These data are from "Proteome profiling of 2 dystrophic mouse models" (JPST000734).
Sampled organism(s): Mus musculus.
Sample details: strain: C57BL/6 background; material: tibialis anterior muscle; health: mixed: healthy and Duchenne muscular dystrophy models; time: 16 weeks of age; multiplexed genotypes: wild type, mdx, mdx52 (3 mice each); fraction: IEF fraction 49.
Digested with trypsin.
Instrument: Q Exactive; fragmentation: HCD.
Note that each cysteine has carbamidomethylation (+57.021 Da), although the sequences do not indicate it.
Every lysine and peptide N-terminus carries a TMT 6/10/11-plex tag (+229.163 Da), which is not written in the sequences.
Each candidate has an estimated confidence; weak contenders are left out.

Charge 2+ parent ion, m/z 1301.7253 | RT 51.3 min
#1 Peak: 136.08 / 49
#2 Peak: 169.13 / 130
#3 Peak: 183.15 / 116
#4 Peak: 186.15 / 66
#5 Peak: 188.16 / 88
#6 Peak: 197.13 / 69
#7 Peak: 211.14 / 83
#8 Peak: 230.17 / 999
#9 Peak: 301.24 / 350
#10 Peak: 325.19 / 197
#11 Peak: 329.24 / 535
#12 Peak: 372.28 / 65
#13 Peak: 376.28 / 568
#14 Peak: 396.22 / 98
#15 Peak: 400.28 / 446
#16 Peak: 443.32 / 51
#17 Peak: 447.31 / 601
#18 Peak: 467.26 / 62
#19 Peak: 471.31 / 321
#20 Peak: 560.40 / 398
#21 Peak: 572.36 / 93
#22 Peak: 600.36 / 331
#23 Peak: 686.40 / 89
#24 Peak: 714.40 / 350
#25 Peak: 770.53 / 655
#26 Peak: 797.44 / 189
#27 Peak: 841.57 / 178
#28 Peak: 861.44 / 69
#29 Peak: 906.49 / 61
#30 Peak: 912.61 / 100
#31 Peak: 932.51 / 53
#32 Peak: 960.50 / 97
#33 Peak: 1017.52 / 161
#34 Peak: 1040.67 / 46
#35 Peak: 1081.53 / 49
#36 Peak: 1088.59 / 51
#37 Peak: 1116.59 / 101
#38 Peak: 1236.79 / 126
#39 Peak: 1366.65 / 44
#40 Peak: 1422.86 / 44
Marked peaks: 136.08 -> immonium Y, 169.13 -> internal PV-CO, 183.15 -> internal PI-CO, 197.13 -> internal PV, 211.14 -> internal PI, 230.17 -> cleaved tag, 301.24 -> a1, 325.19 -> internal PVQ, 329.24 -> b1, 372.28 -> a2, 376.28 -> y1, 396.22 -> internal PVQA, 400.28 -> b2, 443.32 -> a3, 447.31 -> y2, 467.26 -> internal PVQAA, 471.31 -> b3, 560.40 -> y3, 572.36 -> a4, 600.36 -> b4, 686.40 -> a5, 714.40 -> b5, 770.53 -> y5, 797.44 -> b6-CH4SO, 841.57 -> y6, 861.44 -> b6, 912.61 -> y7, 960.50 -> b7-CH4SO, 1017.52 -> b8-CH4SO, 1040.67 -> y8, 1081.53 -> b8, 1116.59 -> b9-CH4SO, 1236.79 -> y10, 1366.65 -> b11, 1422.86 -> y12
Candidate sequences:
1. VAAENM[Oxidation]YGVGEPVQAAPIIAK (99%)
Monoisotopic mass: 2601.4242 Da; Mass error: +4.5 ppm; Share of listed intensity explained: 96%; Bond coverage: 16 of 20; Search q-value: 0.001; Source protein: Titin (Ttn, A2ASS6); Residues: 15646-15666; Taxon: Mus musculus; Precursor neutral mass: 2601.436 Da